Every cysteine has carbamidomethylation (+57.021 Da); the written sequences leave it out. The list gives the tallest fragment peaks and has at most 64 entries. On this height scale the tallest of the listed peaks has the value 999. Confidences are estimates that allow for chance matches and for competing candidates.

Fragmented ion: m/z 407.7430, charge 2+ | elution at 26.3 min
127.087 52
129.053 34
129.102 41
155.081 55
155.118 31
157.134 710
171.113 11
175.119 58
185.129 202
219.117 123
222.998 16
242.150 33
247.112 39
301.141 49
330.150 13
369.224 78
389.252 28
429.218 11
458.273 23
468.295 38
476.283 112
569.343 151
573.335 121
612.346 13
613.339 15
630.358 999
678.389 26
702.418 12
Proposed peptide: AIGPSTIR (99%)
Elemental formula: C35H63N11O11 | Monoisotopic mass: 813.4709 Da | Matched intensity: 78% | Protein match: Major vault protein (MVP, Q14764) | Species: Homo sapiens
Marked peaks: 175.119 y1, 389.252 y3, 476.283 y4, 573.335 y5, 630.358 y6, 185.129 b2, 242.150 b3, 458.273 y4-H2O, 612.346 y6-H2O, 157.134 a2, 127.087 internal GP-CO, 155.081 internal GP, 171.113 internal IG

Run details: The sample material stems from Homo sapiens. Ion dissociation was performed by HCD.